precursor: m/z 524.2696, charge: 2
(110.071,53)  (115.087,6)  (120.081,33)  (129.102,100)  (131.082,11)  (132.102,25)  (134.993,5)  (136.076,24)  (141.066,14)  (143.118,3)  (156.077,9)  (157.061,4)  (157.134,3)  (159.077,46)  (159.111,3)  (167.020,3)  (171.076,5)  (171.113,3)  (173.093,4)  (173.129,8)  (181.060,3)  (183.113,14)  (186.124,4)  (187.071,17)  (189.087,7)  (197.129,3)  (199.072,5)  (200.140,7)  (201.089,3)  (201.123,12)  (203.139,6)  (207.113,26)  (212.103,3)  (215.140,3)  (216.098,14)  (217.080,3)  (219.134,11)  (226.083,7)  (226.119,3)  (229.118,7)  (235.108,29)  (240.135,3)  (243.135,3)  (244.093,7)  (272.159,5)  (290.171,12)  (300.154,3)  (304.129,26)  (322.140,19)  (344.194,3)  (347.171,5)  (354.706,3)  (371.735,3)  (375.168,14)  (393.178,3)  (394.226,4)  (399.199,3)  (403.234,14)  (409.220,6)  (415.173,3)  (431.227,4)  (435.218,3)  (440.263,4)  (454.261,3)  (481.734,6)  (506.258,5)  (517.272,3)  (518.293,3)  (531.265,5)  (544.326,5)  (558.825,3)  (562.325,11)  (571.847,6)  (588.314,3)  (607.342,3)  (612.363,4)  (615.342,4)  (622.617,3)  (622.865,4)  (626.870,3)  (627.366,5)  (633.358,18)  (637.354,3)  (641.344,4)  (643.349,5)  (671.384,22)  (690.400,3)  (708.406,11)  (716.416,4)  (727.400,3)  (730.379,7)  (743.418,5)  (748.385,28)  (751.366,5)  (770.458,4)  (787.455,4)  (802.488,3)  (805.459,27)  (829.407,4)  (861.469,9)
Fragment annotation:
y1: 132.102
y2: 219.134
y3: 290.171
y6: 562.325
y7: 633.358
y8: 748.385
y9: 861.469
b2: 187.071
b3: 300.154
b9: 829.407
y2-18: 201.123
y7-18: 615.342
y8-18: 730.379
a2: 159.077
a3: 272.159
int. SGA: 216.098
int. AKSG: 344.194
ID: ADLDAKSGASL 0.99
PTMs: none | Elemental formula: C43H74N12O18 | Calculated monoisotopic mass: 1046.5244 Da | Precursor error: +0.2 ppm | Share of listed intensity explained: 24% | Bonds covered: 7 of 10 | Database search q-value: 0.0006

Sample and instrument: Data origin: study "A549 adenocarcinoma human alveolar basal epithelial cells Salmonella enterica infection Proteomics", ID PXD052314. Species listed for the study: Escherichia coli and Homo sapiens. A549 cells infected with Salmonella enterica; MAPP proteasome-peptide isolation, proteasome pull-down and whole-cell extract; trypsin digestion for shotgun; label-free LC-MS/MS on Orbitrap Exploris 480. Experimental condition: strain: A549; material: cells. The experiment did not involve protease digestion of the sample. Acquired on Orbitrap Exploris 480 with HCD.